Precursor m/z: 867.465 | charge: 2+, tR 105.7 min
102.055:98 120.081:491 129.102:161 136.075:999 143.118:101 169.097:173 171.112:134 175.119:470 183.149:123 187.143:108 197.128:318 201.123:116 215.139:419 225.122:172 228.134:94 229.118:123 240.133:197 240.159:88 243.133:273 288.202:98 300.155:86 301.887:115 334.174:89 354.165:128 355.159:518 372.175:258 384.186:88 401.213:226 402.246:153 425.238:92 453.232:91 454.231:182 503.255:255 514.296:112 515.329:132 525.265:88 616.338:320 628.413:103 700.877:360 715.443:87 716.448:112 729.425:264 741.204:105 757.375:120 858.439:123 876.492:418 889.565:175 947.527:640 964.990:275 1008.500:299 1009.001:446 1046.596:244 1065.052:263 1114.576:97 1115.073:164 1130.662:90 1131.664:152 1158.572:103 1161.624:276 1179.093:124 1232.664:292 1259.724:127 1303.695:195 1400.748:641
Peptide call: GLYPAADVAFLLGSSPR
Match probability: 99%
Calculated monoisotopic mass: 1732.9148 Da
Bonds covered: 12 of 16
Protein: Collagen alpha-4(VI) chain (Col6a4, A0A2B4RH85)
Protein positions: 6487-6503
Organism: Stylophora pistillata
Measured neutral mass: 1732.915 Da
Order taken from the database: G1-L2, G13-P16
Annotated peaks:
175.119: y1
503.255: y5
616.338: y6
729.425: y7
876.492: y8
947.527: y9
1046.596: y10
1161.624: y11
1232.664: y12
1303.695: y13
1400.748: y14
700.877: y14^2
171.112: b2
334.174: b3
858.439: b9
143.118: a2
169.097: internal-PA
240.133: internal-PAA
355.159: internal-PAAD
454.231: internal-PAADV
525.265: internal-PAADVA
120.081: immonium F
136.075: immonium Y

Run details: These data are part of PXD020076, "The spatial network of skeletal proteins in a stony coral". The sample was obtained from Stylophora pistillata. Digestion was done with trypsin. Mass spectrometer: Q Exactive HF.